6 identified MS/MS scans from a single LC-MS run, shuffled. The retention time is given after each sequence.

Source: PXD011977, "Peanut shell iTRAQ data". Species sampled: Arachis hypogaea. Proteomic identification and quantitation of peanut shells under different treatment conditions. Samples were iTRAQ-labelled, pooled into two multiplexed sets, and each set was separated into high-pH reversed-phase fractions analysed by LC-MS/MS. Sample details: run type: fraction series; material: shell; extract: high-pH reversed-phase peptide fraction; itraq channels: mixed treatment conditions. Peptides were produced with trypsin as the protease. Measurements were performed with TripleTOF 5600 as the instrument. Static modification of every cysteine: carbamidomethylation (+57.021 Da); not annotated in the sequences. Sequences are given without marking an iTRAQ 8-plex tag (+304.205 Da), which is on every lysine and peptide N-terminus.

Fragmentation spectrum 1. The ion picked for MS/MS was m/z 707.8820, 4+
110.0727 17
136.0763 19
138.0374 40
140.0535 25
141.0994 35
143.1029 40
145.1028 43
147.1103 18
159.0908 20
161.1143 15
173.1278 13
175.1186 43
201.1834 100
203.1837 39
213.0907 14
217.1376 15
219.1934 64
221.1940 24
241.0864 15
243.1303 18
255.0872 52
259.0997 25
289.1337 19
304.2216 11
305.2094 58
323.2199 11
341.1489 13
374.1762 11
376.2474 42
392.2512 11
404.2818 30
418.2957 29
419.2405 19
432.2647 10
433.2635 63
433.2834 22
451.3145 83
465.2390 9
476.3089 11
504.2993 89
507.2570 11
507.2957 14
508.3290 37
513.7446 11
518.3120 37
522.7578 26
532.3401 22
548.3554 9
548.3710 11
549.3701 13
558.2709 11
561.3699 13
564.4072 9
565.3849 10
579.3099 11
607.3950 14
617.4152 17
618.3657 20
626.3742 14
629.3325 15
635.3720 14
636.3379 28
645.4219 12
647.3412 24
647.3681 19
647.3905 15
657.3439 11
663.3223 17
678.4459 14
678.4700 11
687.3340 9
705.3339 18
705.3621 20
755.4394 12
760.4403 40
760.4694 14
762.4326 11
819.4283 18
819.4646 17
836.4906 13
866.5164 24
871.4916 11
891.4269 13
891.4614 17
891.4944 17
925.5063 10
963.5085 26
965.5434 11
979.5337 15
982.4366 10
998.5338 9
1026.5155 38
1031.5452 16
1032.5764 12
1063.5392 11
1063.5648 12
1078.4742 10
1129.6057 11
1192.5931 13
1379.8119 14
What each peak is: 175.1186 is y1 +R, 419.2405 is y3 +LM, 518.3120 is y4 +V, 760.4403 is y6 +LE, 891.4944 is y7 +M, 1063.5648 is y9 +TA, 1192.5931 is y10 +E, 433.2635 is b1 +Q, 504.2993 is b2 +A, 819.4646 is b5 +LSD, 626.3742 is b6++ +K, 1379.8119 is b7 +Q, 289.1337 is y2-NH3, 629.3325 is y5-H2O, 925.5063 is b11-NH3++, 1026.5155 is b13-NH3++, 476.3089 is a2, 374.1762 is int MLE
Likeliest peptide: QALSDKQEQETAMLEVLMR (confidence 0.99)
Eluted at 40.1 min

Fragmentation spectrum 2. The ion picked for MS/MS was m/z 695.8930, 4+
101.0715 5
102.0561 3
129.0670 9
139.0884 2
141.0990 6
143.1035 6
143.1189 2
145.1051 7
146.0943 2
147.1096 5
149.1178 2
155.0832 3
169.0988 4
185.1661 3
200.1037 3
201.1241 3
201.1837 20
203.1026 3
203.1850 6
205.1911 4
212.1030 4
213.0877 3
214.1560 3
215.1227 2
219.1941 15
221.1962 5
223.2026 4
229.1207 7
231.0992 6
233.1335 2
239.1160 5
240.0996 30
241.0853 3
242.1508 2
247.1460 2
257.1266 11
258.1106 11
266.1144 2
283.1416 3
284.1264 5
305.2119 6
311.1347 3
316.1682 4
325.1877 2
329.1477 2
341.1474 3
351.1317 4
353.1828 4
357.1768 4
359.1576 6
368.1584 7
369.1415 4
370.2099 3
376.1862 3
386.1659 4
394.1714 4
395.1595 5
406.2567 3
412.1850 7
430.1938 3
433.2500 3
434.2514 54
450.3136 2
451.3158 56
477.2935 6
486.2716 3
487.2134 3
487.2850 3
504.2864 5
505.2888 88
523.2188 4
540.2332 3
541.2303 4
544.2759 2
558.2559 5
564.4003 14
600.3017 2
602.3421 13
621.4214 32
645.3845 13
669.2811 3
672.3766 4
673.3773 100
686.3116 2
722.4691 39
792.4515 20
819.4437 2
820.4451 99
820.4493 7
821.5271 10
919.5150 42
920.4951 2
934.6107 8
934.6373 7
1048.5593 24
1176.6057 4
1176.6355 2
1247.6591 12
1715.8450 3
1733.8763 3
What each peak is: 451.3158 is y1 +K, 564.4003 is y2 +I, 621.4214 is y3 +G, 722.4691 is y4 +T, 821.5271 is y5 +V, 934.6107 is y6 +L, 434.2514 is b1 +E, 505.2888 is b2 +A, 602.3421 is b3 +P, 673.3773 is b4 +A, 820.4493 is b5 +F, 919.5150 is b6 +V, 1048.5593 is b7 +E, 1176.6057 is b8 +Q, 1247.6591 is b9 +A, 1733.8763 is b13, 487.2850 is b2-H2O, 1715.8450 is b13-H2O, 406.2567 is a1, 477.2935 is a2, 645.3845 is a4, 792.4515 is a5, 200.1037 is int QA, 201.1241 is int VT, 214.1560 is int QI-CO, 242.1508 is int QI, 357.1768 is int VEQ, 370.2099 is int QQI, 376.1862 is int FVE, 386.1659 is int EQQ, 430.1938 is int EQAT, 487.2134 is int TEQQ, 544.2759 is int PAFVE, 101.0715 is imm. Q, 102.0561 is imm. E, 305.2119 is whole tag
Likeliest peptide: EAPAFVEQATEQQILVTGIK (confidence 0.99)
Eluted at 40.6 min

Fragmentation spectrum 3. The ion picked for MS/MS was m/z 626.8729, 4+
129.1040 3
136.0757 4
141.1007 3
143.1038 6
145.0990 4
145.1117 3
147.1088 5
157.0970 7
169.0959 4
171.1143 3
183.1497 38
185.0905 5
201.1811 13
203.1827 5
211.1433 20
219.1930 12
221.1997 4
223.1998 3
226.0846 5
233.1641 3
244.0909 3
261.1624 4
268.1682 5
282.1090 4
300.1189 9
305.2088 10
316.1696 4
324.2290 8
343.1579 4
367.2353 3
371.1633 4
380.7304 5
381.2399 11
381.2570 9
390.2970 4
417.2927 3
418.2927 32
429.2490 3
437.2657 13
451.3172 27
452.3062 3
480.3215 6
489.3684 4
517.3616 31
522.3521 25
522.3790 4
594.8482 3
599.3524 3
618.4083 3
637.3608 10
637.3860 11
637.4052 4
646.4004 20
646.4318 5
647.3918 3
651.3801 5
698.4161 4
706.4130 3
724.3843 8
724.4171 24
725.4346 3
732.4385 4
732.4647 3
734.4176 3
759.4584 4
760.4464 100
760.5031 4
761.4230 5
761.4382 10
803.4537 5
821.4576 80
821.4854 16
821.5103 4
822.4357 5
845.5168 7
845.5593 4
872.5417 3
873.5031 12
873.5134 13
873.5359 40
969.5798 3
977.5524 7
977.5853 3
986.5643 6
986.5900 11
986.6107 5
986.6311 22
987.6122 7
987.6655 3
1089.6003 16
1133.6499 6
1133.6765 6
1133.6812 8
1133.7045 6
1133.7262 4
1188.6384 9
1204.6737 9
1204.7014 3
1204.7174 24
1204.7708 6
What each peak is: 451.3172 is y1 +K, 522.3521 is y2 +A, 637.3860 is y3 +D, 724.4171 is y4 +S, 821.4576 is y5 +P, 977.5524 is y7 +GV, 418.2927 is b1 +L, 517.3616 is b2 +V, 646.4004 is b3 +E, 760.4464 is b4 +N, 873.5359 is b5 +I, 986.6107 is b6 +L, 1133.6812 is b7 +F, 1204.7174 is b8 +A, 706.4130 is y4-H2O, 803.4537 is y5-H2O, 969.5798 is b6-NH3, 390.2970 is a1, 489.3684 is a2, 618.4083 is a3, 141.1007 is int AP-CO, 157.0970 is int GV, 169.0959 is int AP, 183.1497 is int PI-CO, 185.0905 is int PS, 211.1433 is int PI, 244.0909 is int EN, 282.1090 is int PSD-H2O, 300.1189 is int PSD, 324.2290 is int PIL, 343.1579 is int VEN, 429.2490 is int LFAP, 305.2088 is whole tag
Likeliest peptide: LVENILFAPILGVPSDAK (confidence 0.99)
Eluted at 58.0 min

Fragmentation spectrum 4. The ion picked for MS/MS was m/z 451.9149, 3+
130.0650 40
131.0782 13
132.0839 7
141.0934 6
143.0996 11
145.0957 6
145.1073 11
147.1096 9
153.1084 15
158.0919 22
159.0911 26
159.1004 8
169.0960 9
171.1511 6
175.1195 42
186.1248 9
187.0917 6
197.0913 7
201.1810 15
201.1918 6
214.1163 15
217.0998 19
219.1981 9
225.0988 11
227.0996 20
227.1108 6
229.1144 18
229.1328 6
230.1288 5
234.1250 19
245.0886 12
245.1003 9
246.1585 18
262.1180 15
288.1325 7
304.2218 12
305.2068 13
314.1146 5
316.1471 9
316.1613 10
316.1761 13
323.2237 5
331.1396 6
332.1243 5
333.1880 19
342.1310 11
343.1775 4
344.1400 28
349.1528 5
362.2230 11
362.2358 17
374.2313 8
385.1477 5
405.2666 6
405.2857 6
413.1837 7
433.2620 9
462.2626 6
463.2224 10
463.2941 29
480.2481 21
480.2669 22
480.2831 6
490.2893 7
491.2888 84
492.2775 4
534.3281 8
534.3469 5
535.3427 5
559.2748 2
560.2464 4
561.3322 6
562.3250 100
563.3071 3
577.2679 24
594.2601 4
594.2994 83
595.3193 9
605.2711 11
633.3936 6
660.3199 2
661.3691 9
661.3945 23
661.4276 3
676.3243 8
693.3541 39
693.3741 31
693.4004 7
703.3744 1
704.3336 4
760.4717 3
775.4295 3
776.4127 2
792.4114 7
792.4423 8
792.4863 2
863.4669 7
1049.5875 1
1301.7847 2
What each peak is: 175.1195 is y1 +R, 246.1585 is y2 +A, 333.1880 is y3 +S, 480.2481 is y4 +F, 594.2994 is y5 +N, 693.3741 is y6 +V, 792.4423 is y7 +V, 863.4669 is y8 +A, 491.2888 is b1 +W, 562.3250 is b2 +A, 661.3945 is b3 +V, 760.4717 is b4 +V, 158.0919 is y1-NH3, 229.1328 is y2-NH3, 316.1613 is y3-NH3, 463.2224 is y4-NH3, 577.2679 is y5-NH3, 463.2941 is a1, 534.3281 is a2, 633.3936 is a3, 186.1248 is int VN-CO, 214.1163 is int VN, 234.1250 is int NF-CO, 262.1180 is int NF, 331.1396 is int NFS-H2O, 349.1528 is int NFS, 159.0911 is imm. W
Likeliest peptide: WAVVNFSAR (confidence 0.99)
Eluted at 28.7 min

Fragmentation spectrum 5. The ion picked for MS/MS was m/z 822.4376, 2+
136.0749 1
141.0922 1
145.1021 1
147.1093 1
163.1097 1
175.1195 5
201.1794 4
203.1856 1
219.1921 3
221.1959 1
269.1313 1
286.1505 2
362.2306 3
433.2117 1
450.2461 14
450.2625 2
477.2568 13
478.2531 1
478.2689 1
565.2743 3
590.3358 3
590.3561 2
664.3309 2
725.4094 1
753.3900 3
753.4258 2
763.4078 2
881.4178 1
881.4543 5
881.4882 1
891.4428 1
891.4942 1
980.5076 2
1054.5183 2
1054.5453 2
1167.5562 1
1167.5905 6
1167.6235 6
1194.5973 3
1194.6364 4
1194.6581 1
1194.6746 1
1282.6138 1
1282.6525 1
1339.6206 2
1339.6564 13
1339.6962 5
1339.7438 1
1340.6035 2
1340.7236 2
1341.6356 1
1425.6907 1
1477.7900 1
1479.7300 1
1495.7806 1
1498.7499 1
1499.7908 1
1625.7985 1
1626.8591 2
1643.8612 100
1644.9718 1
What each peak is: 175.1195 is y1 +R, 450.2461 is y3 +FQ, 565.2743 is y4 +D, 664.3309 is y5 +V, 763.4078 is y6 +V, 1054.5183 is y8 +YQ, 1167.6235 is y9 +L, 1282.6525 is y10 +D, 362.2306 is b1 +G, 477.2568 is b2 +D, 590.3358 is b3 +L, 881.4543 is b5 +YQ, 1194.6364 is b8 +VVD, 286.1505 is y2-NH3, 433.2117 is y3-NH3, 1643.8612 is p, 136.0749 is imm. Y
Likeliest peptide: GDLYQVVDFQR (confidence 0.99)
Eluted at 28.4 min

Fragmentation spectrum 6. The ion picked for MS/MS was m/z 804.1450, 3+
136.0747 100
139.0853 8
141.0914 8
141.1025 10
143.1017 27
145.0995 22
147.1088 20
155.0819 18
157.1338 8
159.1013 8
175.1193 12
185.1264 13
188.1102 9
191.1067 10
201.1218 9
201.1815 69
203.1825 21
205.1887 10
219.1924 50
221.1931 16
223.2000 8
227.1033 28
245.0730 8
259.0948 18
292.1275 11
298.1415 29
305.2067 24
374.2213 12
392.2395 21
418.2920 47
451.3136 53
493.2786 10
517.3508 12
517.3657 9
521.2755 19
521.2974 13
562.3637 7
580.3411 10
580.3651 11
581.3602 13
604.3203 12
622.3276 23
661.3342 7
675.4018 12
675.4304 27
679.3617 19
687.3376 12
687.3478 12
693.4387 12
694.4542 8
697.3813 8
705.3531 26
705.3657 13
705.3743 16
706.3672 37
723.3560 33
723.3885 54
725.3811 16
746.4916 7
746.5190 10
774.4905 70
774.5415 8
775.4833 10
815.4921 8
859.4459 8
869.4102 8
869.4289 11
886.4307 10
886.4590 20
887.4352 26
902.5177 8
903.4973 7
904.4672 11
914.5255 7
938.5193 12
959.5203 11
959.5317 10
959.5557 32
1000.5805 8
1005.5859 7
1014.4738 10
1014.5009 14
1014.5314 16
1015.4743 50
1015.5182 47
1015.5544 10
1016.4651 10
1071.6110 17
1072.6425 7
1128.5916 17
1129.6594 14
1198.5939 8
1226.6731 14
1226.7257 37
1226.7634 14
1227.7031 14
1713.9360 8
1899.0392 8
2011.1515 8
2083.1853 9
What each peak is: 175.1193 is y1 +R, 815.4921 is y7, 902.5177 is y8 +S, 959.5557 is y9 +G, 1072.6425 is y10 +I, 1129.6594 is y11 +G, 1226.7257 is y12 +P, 418.2920 is b1 +I, 517.3657 is b2 +V, 675.4304 is b4 +TG, 774.4905 is b5 +V, 1000.5805 is b7 +PE, 938.5193 is y19-H2O++
Likeliest peptide: IVTGVPEAIPGIGSSVVELLR (confidence 0.99)
Eluted at 56.4 min